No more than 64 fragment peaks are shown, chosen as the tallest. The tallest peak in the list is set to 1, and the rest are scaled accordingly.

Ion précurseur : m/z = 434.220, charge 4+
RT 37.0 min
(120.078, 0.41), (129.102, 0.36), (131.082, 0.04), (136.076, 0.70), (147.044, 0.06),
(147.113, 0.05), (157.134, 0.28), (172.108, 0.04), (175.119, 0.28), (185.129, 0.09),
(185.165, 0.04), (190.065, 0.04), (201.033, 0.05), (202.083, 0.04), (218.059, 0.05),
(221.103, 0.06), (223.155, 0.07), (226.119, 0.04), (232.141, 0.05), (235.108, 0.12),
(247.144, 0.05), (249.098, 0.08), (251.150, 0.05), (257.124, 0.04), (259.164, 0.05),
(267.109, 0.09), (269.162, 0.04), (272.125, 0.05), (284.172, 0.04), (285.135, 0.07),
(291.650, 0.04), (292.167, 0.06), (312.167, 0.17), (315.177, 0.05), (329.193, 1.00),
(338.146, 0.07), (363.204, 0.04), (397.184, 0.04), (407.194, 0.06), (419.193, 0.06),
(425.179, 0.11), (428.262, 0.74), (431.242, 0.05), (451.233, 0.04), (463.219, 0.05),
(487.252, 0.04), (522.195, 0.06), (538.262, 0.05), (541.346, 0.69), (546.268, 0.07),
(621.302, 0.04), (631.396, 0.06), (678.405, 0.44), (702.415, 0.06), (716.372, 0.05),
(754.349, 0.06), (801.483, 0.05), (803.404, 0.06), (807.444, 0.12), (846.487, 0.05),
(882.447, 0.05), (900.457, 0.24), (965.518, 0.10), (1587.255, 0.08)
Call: YKDFTNSAEHIVPGR, probability 99%
Chemical formula: C77H116N22O24
Calculated mass: 1732.8533 Da
Bond coverage: 10 of 14
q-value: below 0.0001
Fragment annotation:
(120.078, 0.41) = Imm-F, (129.102, 0.36) = unassigned, (131.082, 0.04) = unassigned, (136.076, 0.70) = Imm-Y, (147.044, 0.06) = unassigned,
(147.113, 0.05) = unassigned, (157.134, 0.28) = unassigned, (172.108, 0.04) = unassigned, (175.119, 0.28) = y1, (185.129, 0.09) = unassigned,
(185.165, 0.04) = unassigned, (190.065, 0.04) = unassigned, (201.033, 0.05) = unassigned, (202.083, 0.04) = int. NS, (218.059, 0.05) = unassigned,
(221.103, 0.06) = unassigned, (223.155, 0.07) = int. HI-CO, (226.119, 0.04) = unassigned, (232.141, 0.05) = y2, (235.108, 0.12) = unassigned,
(247.144, 0.05) = unassigned, (249.098, 0.08) = int. EH-H2O, (251.150, 0.05) = int. HI, (257.124, 0.04) = unassigned, (259.164, 0.05) = unassigned,
(267.109, 0.09) = int. EH, (269.162, 0.04) = unassigned, (272.125, 0.05) = unassigned, (284.172, 0.04) = unassigned, (285.135, 0.07) = unassigned,
(291.650, 0.04) = unassigned, (292.167, 0.06) = b2, (312.167, 0.17) = y3-NH3, (315.177, 0.05) = unassigned, (329.193, 1.00) = y3,
(338.146, 0.07) = int. AEH, (363.204, 0.04) = unassigned, (397.184, 0.04) = unassigned, (407.194, 0.06) = b3, (419.193, 0.06) = unassigned,
(425.179, 0.11) = int. SAEH, (428.262, 0.74) = y4, (431.242, 0.05) = unassigned, (451.233, 0.04) = int. AEHI, (463.219, 0.05) = unassigned,
(487.252, 0.04) = unassigned, (522.195, 0.06) = unassigned, (538.262, 0.05) = unassigned, (541.346, 0.69) = y5, (546.268, 0.07) = unassigned,
(621.302, 0.04) = unassigned, (631.396, 0.06) = unassigned, (678.405, 0.44) = y6, (702.415, 0.06) = unassigned, (716.372, 0.05) = unassigned,
(754.349, 0.06) = unassigned, (801.483, 0.05) = unassigned, (803.404, 0.06) = unassigned, (807.444, 0.12) = y7, (846.487, 0.05) = unassigned,
(882.447, 0.05) = unassigned, (900.457, 0.24) = unassigned, (965.518, 0.10) = y9, (1587.255, 0.08) = unassigned

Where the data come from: Species: Schistosoma mansoni. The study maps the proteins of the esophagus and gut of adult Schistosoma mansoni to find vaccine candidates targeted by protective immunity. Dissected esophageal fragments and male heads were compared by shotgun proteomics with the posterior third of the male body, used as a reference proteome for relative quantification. Sample conditions: material: esophageal fragment; time: adult, 45 days after mouse infection. Protein digestion was performed with trypsin.